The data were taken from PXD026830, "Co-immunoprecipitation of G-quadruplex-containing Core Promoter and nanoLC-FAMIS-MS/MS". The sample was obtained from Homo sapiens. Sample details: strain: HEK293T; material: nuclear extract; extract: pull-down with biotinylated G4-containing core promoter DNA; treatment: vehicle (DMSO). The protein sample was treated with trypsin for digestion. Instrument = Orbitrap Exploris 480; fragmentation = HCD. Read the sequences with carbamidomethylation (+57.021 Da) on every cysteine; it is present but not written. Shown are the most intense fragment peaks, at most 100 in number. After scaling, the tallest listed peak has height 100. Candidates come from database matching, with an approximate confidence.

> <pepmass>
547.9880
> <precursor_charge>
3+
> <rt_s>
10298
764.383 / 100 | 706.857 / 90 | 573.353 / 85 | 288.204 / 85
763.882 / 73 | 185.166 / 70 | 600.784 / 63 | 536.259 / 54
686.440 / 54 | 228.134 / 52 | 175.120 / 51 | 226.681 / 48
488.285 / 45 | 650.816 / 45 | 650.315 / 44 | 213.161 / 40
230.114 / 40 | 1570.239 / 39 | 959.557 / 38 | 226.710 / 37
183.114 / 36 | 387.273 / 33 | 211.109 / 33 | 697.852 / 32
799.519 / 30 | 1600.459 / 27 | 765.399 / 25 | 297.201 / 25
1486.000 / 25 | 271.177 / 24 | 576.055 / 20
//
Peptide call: VITGALQCLIWVLR (confident, 99%)
Formula: C76H128N20O18S | Bonds covered: 8 of 13 | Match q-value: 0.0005 | Taxon: Homo sapiens | Neutral mass: 1640.942 Da | Stretches of unproven order: V1-I2, T3-Q7
Marked peaks: 175.120: y1; 185.166: a2; 213.161: b2; 230.114: TGA internal; 271.177: y2-NH3; 288.204: y2; 387.273: y3; 573.353: y4; 686.440: y5; 799.519: y6; 959.557: y7